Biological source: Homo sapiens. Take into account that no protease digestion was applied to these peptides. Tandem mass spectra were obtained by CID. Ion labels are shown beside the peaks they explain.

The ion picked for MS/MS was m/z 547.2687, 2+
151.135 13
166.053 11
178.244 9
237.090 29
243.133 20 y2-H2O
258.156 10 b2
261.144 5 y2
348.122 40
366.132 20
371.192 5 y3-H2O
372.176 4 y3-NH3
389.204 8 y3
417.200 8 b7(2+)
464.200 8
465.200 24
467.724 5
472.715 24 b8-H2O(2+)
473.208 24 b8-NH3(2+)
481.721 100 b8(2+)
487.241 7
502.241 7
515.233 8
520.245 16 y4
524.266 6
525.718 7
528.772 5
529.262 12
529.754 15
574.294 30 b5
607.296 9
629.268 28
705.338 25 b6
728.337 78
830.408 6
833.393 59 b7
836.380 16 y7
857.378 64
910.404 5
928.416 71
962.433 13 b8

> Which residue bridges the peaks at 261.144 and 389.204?
Taking the difference yields 128.060, in agreement with glutamine (Q), residue mass 128.059.

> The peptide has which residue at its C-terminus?
That is leucine or isoleucine (L/I).

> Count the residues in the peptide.
The peptide is 9 residues long.

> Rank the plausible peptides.
1. TRTSQMQEL (99%)
Likely also present: FHNTEVEAM[Oxidation] (2+), giving y1 166.05, y2 237.09, y3 366.13, y4 465.20, b5 629.27, b6 728.34, b7 857.38, b8 928.42